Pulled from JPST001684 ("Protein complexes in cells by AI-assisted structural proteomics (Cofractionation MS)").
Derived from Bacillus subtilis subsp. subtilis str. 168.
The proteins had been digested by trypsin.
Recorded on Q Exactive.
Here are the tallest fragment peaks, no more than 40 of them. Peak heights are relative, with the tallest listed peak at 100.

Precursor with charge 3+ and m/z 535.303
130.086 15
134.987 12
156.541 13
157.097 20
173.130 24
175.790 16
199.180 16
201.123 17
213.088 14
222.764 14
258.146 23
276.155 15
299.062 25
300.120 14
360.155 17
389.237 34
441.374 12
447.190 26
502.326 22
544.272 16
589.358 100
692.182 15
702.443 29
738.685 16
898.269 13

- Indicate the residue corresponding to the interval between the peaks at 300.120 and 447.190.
  gap=147.070; residue=phenylalanine (F); residue mass=147.068

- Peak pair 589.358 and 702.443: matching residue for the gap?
  The match is leucine or isoleucine (L/I): gap 113.085, residue mass 113.084.

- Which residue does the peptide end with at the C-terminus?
  Residue: lysine (K).

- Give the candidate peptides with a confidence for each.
    SPDFIAGTLLSLLEK (high, 99%)

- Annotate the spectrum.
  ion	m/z
y1-NH3	130.086
a2	157.097
int LS-CO	173.130
int LS	201.123
int PD	213.088
y2-H2O	258.146
y2	276.155
b3	300.120
int PDF	360.155
y3	389.237
b4	447.190
y4	502.326
y5	589.358
y6	702.443